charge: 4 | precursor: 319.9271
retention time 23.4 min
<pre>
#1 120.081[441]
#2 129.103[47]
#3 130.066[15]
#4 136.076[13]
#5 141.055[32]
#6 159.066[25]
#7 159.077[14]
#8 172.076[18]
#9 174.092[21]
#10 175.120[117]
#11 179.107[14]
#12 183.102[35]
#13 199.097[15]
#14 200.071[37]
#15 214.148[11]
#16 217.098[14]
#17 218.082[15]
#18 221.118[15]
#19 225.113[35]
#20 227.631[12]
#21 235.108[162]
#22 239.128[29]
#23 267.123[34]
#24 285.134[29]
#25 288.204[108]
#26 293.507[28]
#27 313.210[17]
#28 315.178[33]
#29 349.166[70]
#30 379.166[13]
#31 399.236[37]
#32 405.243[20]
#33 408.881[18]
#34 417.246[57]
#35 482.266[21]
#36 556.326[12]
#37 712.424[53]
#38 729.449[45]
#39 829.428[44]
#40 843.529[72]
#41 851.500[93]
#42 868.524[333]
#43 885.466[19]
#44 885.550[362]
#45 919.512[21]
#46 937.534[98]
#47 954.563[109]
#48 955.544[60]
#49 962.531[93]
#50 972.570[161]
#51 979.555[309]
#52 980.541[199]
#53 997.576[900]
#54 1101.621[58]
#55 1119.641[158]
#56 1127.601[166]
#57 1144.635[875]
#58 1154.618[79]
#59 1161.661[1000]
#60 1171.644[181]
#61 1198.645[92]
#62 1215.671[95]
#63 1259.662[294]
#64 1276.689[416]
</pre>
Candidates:
  DFERRRELR | very high, 99%
Chemical formula: C53H89N21O16
Precursor error: -0.3 ppm
Matched intensity: 62%
Protein's organism: Homo sapiens
Order not fixed by the main ion series: F2-E3
Ion assignments: [(120.081, "immonium F"), (175.120, "y1"), (235.108, "a2"), (288.204, "y2"), (313.210, "internal-RR"), (399.236, "y3-H2O"), (417.246, "y3"), (556.326, "y4-NH3"), (712.424, "y5-NH3"), (729.449, "y5"), (868.524, "y6-NH3"), (885.550, "y6"), (997.576, "y7-NH3"), (1144.635, "y8-NH3"), (1161.661, "y8"), (1276.689, "p")]

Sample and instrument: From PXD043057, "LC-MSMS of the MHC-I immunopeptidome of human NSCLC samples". The sample was taken from Homo sapiens. Sample details: material: lung tumor tissue; clinical group: non-small cell lung carcinoma; extract: MHC class I immunoprecipitation (W6/32), eluted peptides. Keep in mind that nobody digested this sample with a protease before measuring it. Instrument | orbitrap.